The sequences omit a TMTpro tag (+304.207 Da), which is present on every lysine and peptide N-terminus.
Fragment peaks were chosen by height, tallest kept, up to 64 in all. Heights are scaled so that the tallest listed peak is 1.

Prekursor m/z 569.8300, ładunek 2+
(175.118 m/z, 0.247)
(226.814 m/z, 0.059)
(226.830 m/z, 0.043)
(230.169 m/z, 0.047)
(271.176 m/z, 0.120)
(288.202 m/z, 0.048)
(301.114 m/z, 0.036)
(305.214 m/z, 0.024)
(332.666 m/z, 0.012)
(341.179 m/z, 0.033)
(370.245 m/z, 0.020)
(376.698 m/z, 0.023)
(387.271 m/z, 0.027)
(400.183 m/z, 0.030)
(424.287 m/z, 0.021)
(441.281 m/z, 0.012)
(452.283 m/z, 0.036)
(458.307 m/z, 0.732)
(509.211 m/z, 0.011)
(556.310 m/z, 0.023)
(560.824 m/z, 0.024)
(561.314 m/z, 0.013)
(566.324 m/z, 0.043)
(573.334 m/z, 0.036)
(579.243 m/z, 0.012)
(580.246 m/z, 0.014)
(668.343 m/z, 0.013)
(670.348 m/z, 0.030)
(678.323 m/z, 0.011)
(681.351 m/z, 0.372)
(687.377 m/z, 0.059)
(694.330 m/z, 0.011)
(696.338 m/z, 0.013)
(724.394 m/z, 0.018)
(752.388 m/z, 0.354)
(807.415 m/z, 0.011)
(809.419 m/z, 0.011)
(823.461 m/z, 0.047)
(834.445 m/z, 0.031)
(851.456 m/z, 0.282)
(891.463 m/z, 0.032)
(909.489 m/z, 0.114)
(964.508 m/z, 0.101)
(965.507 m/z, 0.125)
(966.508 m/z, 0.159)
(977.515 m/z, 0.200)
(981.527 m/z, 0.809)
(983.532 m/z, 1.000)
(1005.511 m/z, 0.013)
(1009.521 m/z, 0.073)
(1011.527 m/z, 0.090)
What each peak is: y1 (175.118); y2 (288.202); y3 (387.271); y4 (458.307); y5 (573.334); y6 (687.377); b1 (452.283); b2 (566.324); b3 (681.351); b4 (752.388); b5 (851.456); y2-NH3 (271.176); y3-NH3 (370.245); y4-NH3 (441.281); y5-NH3 (556.310); y6-NH3 (670.348); a1 (424.287); a4 (724.394); a5 (823.461); precursor-H2O^2+ (560.824); precursor-NH3^2+ (561.314); internal NDA (301.114); internal NDAV (400.183); cleaved tag (305.214)
Top candidate: FNDAVIR
Posterior probability: 0.99
Mods: only the fixed ones; Molecular formula: C45[13C]7H84N12[15N]2O14; Calculated mass: 1137.6467 Da; Precursor mass error: -1.1 ppm; Bond coverage: 6 of 6; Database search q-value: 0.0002

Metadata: The digesting enzyme was trypsin. Data acquired on Orbitrap Fusion Lumos.